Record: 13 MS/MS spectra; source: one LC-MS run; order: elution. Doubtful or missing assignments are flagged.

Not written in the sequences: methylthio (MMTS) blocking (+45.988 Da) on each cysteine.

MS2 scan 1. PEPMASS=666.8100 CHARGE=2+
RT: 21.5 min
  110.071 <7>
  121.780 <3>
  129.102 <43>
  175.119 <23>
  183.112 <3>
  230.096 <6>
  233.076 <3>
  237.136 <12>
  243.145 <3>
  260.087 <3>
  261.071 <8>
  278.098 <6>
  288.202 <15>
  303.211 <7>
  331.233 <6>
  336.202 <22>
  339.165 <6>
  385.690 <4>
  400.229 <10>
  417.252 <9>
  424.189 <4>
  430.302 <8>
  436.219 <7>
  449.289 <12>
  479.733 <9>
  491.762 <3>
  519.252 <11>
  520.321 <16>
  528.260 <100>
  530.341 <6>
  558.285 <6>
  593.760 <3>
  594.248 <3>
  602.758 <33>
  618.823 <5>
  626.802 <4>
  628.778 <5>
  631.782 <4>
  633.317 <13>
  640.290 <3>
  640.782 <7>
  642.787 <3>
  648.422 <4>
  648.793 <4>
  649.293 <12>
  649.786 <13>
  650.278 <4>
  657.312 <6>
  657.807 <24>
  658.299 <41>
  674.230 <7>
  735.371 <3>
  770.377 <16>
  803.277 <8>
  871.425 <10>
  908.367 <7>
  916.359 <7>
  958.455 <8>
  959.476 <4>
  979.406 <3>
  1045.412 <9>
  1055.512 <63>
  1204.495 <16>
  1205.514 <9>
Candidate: KCPSTHSEELR [99%]
Calculated mass: 1331.5962 Da
Share of listed intensity explained: 61%
Taxon: Rattus norvegicus
Marked peaks: 110.07 is imm H | 175.12 is y1 | 260.09 is b2-H2O | 261.07 is b2-NH3 | 278.10 is b2 | 288.20 is y2 | 385.69 is y6²⁺ | 417.25 is y3 | 436.22 is y7²⁺ | 479.73 is y8²⁺ | 519.25 is y9-H2O²⁺ | 528.26 is y9²⁺ | 593.76 is y10-H2O²⁺ | 594.25 is y10-NH3²⁺ | 602.76 is y10²⁺ | 633.32 is y5 | 657.81 is prec-H2O²⁺ | 658.30 is prec-NH3²⁺ | 770.38 is y6 | 871.43 is y7 | 916.36 is b8 | 958.46 is y8 | 1045.41 is b9 | 1055.51 is y9 | 1204.50 is y10

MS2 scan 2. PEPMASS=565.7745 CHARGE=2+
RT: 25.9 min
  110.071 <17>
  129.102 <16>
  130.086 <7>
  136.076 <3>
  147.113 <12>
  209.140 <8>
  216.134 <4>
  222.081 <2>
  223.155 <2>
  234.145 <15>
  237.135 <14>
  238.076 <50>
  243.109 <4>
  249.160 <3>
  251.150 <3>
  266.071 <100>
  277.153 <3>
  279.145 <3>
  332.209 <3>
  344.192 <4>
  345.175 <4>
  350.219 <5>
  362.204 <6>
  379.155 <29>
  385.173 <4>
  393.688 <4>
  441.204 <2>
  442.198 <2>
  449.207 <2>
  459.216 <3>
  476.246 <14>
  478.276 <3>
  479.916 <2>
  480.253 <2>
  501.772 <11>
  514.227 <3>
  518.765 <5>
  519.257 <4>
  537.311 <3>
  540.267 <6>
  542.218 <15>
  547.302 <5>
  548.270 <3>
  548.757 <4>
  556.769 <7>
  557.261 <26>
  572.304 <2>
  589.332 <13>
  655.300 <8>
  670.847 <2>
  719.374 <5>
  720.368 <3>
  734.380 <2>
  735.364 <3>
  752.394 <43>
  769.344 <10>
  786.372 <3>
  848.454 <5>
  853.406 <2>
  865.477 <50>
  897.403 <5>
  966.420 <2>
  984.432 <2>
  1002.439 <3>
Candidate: KDGVCGPPPSK [50%]
Marked peaks: 129.10 is y1-H2O | 130.09 is y1-NH3 | 147.11 is y1 | 216.13 is a2 | 234.15 is y2 | 449.21 is b9²⁺ | 556.77 is prec-H2O²⁺ | 557.26 is prec-NH3²⁺ | 897.40 is b9 | 966.42 is b10-H2O | 984.43 is b10 | 1002.44 is y10

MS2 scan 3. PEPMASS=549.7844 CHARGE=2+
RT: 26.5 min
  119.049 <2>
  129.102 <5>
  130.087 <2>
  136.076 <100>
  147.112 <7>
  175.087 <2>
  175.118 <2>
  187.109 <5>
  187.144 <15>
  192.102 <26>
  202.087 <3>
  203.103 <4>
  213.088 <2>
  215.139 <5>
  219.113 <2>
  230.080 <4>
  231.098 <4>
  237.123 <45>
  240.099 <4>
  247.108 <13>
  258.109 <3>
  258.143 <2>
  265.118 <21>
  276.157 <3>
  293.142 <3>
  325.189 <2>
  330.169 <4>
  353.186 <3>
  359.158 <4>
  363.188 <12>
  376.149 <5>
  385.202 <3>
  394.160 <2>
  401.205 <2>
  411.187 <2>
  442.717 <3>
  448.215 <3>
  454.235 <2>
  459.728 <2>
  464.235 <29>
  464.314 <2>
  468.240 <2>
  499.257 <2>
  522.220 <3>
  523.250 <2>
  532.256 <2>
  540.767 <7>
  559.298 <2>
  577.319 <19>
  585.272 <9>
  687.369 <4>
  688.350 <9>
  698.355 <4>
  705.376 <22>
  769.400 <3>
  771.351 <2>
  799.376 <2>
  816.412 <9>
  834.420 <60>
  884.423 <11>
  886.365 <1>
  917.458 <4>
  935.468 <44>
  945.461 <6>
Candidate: TLDALHSGER [90%]
Calculated mass: 1097.5465 Da
Share of listed intensity explained: 13%
Taxon: Rattus norvegicus
Marked peaks: 175.12 is y1 | 187.14 is a2 | 215.14 is b2 | 293.14 is y5²⁺ | 330.17 is b3 | 385.20 is y7²⁺ | 401.21 is b4 | 442.72 is y8²⁺ | 448.22 is y4 | 499.26 is y9²⁺ | 540.77 is prec-H2O²⁺ | 585.27 is y5 | 698.36 is y6 | 769.40 is y7 | 884.42 is y8
Probably co-isolated: YTEQITSEK, 2+, precursor 549.77. Ions: 147.11 is y1 | 265.12 is b2 | 276.16 is y2 | 363.19 is y3 | 394.16 is b3 | 464.24 is y4 | 522.22 is b4 | 577.32 is y5 | 705.38 is y6 | 834.42 is y7 | 935.47 is y8

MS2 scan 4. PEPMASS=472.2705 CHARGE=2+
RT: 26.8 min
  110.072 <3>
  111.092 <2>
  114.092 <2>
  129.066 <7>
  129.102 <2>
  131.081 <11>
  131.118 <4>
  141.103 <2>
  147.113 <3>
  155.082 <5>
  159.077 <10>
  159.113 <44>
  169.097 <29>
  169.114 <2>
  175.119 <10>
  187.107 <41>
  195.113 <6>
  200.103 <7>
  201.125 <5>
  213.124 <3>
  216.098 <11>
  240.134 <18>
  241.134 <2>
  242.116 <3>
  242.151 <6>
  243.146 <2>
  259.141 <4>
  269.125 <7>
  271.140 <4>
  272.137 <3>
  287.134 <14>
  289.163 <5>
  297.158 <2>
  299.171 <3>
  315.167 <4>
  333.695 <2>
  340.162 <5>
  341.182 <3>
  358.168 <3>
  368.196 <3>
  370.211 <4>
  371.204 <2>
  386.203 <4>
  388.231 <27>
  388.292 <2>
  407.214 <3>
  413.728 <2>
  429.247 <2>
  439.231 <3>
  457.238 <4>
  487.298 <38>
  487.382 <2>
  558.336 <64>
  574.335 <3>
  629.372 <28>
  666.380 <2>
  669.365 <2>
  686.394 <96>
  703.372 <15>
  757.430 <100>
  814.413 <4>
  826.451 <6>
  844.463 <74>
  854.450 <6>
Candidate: VSAGAAVVNR [99%]
Calculated mass: 942.5247 Da
Share of listed intensity explained: 87%
Taxon: Rattus norvegicus
Marked peaks: 129.07 is int. AG | 131.08 is int. SA-CO | 159.08 is int. SA | 159.11 is a2 | 169.10 is b2-H2O | 175.12 is y1 | 187.11 is b2 | 200.10 is int. AGA | 216.10 is int. SAG | 240.13 is b3-H2O | 241.13 is b3-H2O M+1 | 242.15 is int. AAV | 271.14 is int. AGAA | 272.14 is y2-NH3 | 287.13 is int. SAGA | 289.16 is y2 | 297.16 is b4-H2O | 299.17 is int. GAAV | 315.17 is b4 | 368.20 is b5-H2O | 371.20 is y3-NH3 | 386.20 is b5 | 388.23 is y3 | 413.73 is y9-H2O²⁺ | 429.25 is a6 | 439.23 is b6-H2O | 457.24 is b6 | 487.30 is y4 | 558.34 is y5 | 629.37 is y6 | 669.37 is y7-NH3 | 686.39 is y7 | 757.43 is y8 | 826.45 is y9-H2O | 844.46 is y9

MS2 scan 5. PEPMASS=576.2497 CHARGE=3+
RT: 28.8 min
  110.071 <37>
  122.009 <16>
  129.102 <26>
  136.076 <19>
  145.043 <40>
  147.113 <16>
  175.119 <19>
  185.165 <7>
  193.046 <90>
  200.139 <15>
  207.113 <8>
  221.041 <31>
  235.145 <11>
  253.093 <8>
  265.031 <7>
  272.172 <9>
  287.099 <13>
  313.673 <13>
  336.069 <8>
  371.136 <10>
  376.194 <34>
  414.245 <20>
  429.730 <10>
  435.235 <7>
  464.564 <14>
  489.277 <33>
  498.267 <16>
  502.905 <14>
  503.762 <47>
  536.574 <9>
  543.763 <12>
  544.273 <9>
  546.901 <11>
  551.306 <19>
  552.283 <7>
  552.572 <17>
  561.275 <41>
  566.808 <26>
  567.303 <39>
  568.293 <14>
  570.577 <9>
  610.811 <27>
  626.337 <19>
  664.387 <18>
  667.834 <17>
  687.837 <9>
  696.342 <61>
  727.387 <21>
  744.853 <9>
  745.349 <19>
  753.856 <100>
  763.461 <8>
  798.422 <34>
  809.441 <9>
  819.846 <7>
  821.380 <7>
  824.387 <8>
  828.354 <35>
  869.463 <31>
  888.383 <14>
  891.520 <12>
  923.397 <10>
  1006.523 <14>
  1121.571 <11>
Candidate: ACDGNVDHAATHISNR [99%]
Calculated mass: 1725.7311 Da
Share of listed intensity explained: 64%
Taxon: Rattus norvegicus
Marked peaks: 110.07 is imm H | 175.12 is y1 | 193.05 is a2 | 221.04 is b2 | 253.09 is int. DH | 265.03 is int. CD | 287.10 is int. DGN | 313.67 is y5²⁺ | 336.07 is b3 | 376.19 is y3 | 435.24 is y8²⁺ | 464.56 is y13³⁺ | 489.28 is y4 | 502.91 is y14³⁺ | 503.76 is y9²⁺ | 552.57 is y15³⁺ | 561.28 is y10²⁺ | 570.58 is prec-NH3³⁺ | 610.81 is y11²⁺ | 626.34 is y5 | 667.83 is y12²⁺ | 696.34 is y13²⁺ | 727.39 is y6 | 744.85 is y14-H2O²⁺ | 745.35 is y14-NH3²⁺ | 753.86 is y14²⁺ | 798.42 is y7 | 819.85 is y15-NH3²⁺ | 828.35 is y15²⁺ | 869.46 is y8 | 1006.52 is y9
Probably co-isolated: QMQVLHPAAR, 2+, precursor 575.82. Ions: 414.25 is y4 | 551.31 is y5 | 664.39 is y6 | 763.46 is y7 | 891.52 is y8

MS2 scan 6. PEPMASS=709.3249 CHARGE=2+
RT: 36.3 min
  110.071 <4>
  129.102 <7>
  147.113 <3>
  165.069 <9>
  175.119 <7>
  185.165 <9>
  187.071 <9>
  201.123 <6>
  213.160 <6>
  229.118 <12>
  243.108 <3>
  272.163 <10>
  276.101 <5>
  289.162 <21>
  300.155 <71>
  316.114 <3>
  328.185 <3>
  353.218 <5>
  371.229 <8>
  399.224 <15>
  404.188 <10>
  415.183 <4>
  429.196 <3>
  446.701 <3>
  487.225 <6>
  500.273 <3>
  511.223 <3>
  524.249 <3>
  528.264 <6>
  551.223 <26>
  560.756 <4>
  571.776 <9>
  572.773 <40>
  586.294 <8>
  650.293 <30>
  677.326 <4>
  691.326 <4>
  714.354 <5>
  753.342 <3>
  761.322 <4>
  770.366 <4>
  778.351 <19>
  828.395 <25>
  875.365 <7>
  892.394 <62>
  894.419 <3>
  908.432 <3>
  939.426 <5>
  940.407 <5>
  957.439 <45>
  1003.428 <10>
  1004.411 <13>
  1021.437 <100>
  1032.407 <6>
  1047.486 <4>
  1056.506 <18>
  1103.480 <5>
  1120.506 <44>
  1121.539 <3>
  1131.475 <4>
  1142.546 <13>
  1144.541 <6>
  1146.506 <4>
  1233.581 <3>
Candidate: M(+15.99)QPHLDEFQEK [90%]
Calculated mass: 1416.6344 Da
Share of listed intensity explained: 6%
Taxon: Rattus norvegicus
Marked peaks: 110.07 is imm H | 129.10 is y1-H2O | 147.11 is y1 | 276.10 is b2 | 571.78 is y9²⁺ | 677.33 is prec-CH4SO²⁺ | 908.43 is y7 | 1142.55 is y9

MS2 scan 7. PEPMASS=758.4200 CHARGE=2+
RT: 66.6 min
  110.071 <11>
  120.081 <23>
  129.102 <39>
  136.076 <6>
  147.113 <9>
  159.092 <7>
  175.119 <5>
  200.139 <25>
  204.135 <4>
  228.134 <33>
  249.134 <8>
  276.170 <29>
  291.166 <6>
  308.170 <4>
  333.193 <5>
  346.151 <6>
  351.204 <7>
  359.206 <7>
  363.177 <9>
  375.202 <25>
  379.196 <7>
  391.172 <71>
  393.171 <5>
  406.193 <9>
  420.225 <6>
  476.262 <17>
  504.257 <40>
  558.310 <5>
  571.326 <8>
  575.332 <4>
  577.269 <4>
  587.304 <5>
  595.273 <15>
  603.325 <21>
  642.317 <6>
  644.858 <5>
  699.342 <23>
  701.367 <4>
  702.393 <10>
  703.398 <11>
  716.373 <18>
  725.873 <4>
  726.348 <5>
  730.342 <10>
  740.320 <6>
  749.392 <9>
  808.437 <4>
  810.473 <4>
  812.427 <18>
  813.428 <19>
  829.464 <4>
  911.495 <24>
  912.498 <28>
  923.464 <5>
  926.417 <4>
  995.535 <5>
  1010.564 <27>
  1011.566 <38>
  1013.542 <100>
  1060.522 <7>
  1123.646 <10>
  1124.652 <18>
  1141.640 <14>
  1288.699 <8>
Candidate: NLFKPSLPAQSWK [99%]
Calculated mass: 1514.8245 Da
Share of listed intensity explained: 40%
Taxon: Rattus norvegicus
Marked peaks: 120.08 is imm F | 129.10 is y1-H2O | 147.11 is y1 | 159.09 is imm W | 200.14 is a2 | 228.13 is b2 | 333.19 is y2 | 375.20 is b3 | 420.23 is y3 | 571.33 is y10²⁺ | 644.86 is y11²⁺ | 699.34 is y6-NH3 | 716.37 is y6 | 812.43 is y7-NH3 | 829.46 is y7 | 995.54 is y9-H2O | 1013.54 is y9 | 1141.64 is y10 | 1288.70 is y11

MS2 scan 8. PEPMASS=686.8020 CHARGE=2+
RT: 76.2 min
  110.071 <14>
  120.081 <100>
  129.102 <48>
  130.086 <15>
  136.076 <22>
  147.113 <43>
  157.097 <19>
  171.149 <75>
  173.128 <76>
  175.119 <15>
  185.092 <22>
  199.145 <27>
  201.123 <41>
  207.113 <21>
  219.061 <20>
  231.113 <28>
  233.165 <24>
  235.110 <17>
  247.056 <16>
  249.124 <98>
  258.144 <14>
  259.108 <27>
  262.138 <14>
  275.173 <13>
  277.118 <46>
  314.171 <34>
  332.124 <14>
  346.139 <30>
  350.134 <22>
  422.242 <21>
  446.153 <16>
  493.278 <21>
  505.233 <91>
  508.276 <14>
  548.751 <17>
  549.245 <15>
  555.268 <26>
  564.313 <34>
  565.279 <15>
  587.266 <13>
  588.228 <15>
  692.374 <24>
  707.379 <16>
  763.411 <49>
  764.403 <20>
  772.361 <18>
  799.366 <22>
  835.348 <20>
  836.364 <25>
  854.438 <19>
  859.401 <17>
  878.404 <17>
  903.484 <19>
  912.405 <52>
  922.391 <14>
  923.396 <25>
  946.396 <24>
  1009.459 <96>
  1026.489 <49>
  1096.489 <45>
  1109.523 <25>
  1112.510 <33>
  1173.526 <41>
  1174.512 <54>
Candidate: EFSPCAQAAFQK [90%]
Calculated mass: 1371.5951 Da
Share of listed intensity explained: 52%
Taxon: Rattus norvegicus
Marked peaks: 120.08 is imm F | 129.10 is y1-H2O | 130.09 is y1-NH3 | 147.11 is y1 | 157.10 is int. SP-CO | 185.09 is int. SP | 207.11 is int. FS-CO | 219.06 is int. PC-CO | 235.11 is int. FS | 247.06 is int. PC | 249.12 is a2 | 258.14 is y2-NH3 | 259.11 is b2-H2O | 275.17 is y2 | 277.12 is b2 | 346.14 is b3-H2O | 422.24 is y3 | 446.15 is int. PCAQ | 493.28 is y4 | 505.23 is y9²⁺ | 548.75 is y10²⁺ | 564.31 is y5 | 588.23 is int. PCAQAA | 692.37 is y6 | 763.41 is y7 | 912.41 is y8 | 1009.46 is y9 | 1096.49 is y10
Probably co-isolated: TVM(+15.99)GDFAQFVDK, 2+, precursor 687.33. Ions: 201.12 is b2 | 262.14 is y2 | 508.28 is y4 | 854.44 is y7 | 1026.49 is y9 | 1112.51 is b10 | 1173.53 is y10

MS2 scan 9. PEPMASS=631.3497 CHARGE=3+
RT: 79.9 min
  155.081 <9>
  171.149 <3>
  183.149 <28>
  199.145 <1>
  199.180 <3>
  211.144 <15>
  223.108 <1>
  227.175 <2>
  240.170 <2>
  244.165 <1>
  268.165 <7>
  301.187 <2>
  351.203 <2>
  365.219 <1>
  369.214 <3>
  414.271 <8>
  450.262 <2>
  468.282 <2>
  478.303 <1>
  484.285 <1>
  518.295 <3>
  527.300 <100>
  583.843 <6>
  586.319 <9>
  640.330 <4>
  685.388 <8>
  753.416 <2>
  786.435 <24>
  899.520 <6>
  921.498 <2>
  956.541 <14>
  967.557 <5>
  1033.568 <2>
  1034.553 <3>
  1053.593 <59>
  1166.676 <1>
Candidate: VVGAWDPTVPVEEIKPR [60%]
Marked peaks: 171.15 is a2 | 199.15 is b2 | 484.29 is y8²⁺ | 753.42 is y6-H2O | 967.56 is y8

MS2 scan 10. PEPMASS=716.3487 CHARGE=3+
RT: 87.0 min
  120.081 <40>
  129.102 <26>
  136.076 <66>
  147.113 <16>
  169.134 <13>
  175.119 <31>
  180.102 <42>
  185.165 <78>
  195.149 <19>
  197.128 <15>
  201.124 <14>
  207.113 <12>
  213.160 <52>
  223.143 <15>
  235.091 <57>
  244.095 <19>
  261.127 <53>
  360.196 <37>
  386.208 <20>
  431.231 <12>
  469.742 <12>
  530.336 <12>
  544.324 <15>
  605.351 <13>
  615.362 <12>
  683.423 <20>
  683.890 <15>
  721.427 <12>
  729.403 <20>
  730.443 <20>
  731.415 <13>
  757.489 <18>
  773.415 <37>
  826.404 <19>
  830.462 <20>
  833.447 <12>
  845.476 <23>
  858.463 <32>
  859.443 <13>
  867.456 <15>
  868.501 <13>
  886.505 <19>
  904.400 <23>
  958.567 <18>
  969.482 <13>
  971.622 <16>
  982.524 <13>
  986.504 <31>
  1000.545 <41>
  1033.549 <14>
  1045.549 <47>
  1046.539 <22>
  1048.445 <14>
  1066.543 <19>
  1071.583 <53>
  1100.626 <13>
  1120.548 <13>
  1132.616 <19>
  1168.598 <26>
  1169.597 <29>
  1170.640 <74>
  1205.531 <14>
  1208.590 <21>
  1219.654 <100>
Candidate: ISDQCPSSLAIQENANALAR [90%]
Calculated mass: 2146.0147 Da
Share of listed intensity explained: 14%
Taxon: Rattus norvegicus
Marked peaks: 175.12 is y1 | 201.12 is b2 | 544.32 is y5 | 615.36 is y6 | 729.40 is y7 | 969.48 is y9-NH3 | 986.50 is y9 | 1048.45 is b10 | 1170.64 is y11

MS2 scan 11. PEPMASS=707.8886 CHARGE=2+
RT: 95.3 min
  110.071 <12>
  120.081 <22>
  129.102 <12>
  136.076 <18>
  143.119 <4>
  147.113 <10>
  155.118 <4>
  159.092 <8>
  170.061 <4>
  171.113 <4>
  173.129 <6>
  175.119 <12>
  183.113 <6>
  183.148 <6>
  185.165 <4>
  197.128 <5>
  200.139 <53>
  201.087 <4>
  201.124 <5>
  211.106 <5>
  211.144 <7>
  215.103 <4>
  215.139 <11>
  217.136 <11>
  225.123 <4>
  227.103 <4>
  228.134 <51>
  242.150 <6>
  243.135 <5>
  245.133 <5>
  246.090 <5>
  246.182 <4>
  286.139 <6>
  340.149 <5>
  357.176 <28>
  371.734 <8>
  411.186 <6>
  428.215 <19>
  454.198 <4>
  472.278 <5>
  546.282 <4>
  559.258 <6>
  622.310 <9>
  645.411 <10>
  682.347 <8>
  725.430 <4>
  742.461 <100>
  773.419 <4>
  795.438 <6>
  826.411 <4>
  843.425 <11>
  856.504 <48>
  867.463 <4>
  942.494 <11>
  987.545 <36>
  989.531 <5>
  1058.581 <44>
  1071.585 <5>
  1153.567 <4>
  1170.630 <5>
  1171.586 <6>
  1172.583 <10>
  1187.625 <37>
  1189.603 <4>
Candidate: NLEAMNPPLFLR [90%]
Calculated mass: 1413.7439 Da
Share of listed intensity explained: 68%
Taxon: Rattus norvegicus
Marked peaks: 120.08 is imm F | 175.12 is y1 | 183.15 is int. PL-CO | 200.14 is a2 | 201.09 is int. EA | 211.11 is b2-NH3 | 211.14 is int. PL | 215.14 is int. LE-CO | 225.12 is int. LE-H2O | 228.13 is b2 | 243.14 is int. LE | 246.09 is int. MN | 340.15 is b3-NH3 | 357.18 is b3 | 371.73 is y6²⁺ | 411.19 is b4-NH3 | 428.22 is b4 | 559.26 is b5 | 645.41 is y5 | 725.43 is y6-NH3 | 742.46 is y6 | 856.50 is y7 | 987.55 is y8 | 1058.58 is y9 | 1187.63 is y10

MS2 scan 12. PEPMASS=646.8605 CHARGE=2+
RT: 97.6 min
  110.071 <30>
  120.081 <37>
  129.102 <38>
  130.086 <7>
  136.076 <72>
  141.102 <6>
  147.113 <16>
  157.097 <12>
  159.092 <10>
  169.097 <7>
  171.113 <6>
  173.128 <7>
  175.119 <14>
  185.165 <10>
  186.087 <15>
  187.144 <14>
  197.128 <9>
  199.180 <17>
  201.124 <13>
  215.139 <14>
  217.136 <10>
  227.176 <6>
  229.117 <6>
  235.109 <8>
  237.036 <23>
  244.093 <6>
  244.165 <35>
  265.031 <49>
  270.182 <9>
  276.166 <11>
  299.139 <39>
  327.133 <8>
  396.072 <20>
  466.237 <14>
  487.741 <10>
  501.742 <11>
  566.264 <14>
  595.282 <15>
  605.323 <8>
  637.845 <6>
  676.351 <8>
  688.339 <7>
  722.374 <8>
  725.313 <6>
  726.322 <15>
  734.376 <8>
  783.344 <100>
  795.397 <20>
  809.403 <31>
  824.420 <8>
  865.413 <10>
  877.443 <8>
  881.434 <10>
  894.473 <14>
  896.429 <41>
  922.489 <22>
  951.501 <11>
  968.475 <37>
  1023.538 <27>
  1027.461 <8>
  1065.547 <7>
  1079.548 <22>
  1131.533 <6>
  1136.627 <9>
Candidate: GVLTLSFELADK [99%]
Calculated mass: 1291.7024 Da
Share of listed intensity explained: 20%
Taxon: Rattus norvegicus
Marked peaks: 120.08 is imm F | 129.10 is a2 | 130.09 is y1-NH3 | 147.11 is y1 | 157.10 is b2 | 270.18 is b3 | 722.37 is y6 | 809.40 is y7 | 922.49 is y8 | 1023.54 is y9 | 1136.63 is y10

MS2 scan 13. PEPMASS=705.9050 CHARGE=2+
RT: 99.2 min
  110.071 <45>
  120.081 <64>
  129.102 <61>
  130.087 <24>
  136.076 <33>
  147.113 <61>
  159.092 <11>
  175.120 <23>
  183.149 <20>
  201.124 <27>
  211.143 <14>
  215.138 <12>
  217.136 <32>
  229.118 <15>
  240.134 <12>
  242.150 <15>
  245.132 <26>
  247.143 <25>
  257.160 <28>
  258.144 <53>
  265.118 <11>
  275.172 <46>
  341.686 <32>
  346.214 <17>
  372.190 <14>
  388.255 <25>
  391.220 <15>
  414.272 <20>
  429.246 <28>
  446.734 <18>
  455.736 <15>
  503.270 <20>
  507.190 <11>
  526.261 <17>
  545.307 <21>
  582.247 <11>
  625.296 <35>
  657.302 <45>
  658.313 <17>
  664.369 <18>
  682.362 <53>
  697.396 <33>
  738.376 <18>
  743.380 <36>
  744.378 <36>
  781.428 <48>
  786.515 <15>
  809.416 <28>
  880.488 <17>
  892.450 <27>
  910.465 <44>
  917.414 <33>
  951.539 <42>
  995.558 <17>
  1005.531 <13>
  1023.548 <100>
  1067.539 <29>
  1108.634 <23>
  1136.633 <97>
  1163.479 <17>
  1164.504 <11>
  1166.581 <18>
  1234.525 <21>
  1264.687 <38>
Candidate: (-17.03)-QRLEDLATLIQK [99%]
Calculated mass: 1409.7878 Da
Share of listed intensity explained: 45%
Taxon: Rattus norvegicus
Marked peaks: 129.10 is y1-H2O | 130.09 is y1-NH3 | 147.11 is y1 | 257.16 is y2-H2O | 258.14 is y2-NH3 | 275.17 is y2 | 388.26 is y3 | 446.73 is b8-H2O²⁺ | 455.74 is b8²⁺ | 503.27 is b9-H2O²⁺ | 625.30 is b5 | 697.40 is prec-NH3²⁺ | 738.38 is b6 | 786.52 is y7 | 809.42 is b7 | 892.45 is b8-H2O | 910.47 is b8 | 995.56 is a9 | 1005.53 is b9-H2O | 1023.55 is b9 | 1108.63 is a10 | 1136.63 is b10 | 1264.69 is b11

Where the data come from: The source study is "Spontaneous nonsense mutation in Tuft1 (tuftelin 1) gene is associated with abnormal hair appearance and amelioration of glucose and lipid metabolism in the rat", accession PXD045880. The sample was sourced from Rattus norvegicus. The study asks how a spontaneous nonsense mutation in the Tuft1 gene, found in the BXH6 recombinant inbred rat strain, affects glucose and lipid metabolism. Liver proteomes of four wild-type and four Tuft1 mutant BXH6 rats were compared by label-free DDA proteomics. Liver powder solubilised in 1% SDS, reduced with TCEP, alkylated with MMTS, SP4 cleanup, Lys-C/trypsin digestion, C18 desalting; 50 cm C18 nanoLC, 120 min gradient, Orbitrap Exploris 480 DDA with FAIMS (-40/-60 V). Peptides were generated by digestion with trypsin. Instrument: Orbitrap Exploris 480 (fragmentation by HCD).